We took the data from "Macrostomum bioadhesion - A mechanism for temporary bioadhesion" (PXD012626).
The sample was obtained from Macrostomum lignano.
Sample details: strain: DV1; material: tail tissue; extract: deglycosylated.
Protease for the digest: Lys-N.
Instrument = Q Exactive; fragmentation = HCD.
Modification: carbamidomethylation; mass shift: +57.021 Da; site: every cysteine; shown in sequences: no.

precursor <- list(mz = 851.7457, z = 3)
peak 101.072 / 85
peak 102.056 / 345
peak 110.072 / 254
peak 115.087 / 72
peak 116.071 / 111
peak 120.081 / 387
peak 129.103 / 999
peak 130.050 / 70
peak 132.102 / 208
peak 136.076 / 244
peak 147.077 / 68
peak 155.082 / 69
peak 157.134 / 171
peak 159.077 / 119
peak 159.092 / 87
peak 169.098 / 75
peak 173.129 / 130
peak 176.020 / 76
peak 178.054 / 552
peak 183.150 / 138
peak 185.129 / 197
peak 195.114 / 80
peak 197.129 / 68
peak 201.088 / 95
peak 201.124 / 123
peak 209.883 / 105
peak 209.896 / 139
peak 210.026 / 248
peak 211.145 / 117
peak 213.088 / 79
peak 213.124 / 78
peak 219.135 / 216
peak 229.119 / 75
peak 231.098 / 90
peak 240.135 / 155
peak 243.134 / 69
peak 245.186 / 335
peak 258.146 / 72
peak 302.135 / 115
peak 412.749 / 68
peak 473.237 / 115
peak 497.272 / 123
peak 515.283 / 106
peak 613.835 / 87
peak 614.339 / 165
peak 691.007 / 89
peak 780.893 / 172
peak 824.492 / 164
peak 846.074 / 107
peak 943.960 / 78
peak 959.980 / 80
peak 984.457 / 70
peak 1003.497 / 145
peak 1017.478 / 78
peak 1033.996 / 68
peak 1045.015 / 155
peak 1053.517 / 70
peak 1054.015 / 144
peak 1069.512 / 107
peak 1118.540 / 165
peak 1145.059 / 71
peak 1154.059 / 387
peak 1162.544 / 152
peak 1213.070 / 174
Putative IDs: {"KTGEAVEYDGGRTSDDIVRWALD": "fairly high, 90%"}
Mods: none
Monoisotopic mass: 2552.2143 Da
Mass error: +0.4 ppm
Backbone bonds with an ion: 8 of 22
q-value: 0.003
Neutral mass: 2552.215 Da
Residues whose order the peaks leave open: G3-E4, E7-D9, G10-W20, L22-D23
Peak assignments: 780.893 -> y14++ | 984.457 -> y17++ | 1033.996 -> y18++ | 1069.512 -> y19++ | 1162.544 -> y21++ | 1213.070 -> y22++ | 1118.540 -> b20++ | 1154.059 -> b21++ | 229.119 -> y2-H2O | 213.124 -> b2-NH3 | 1145.059 -> b21-H2O++ | 846.074 -> precursor-NH3+++ | 102.056 -> Imm-E | 136.076 -> Imm-Y | 159.092 -> Imm-W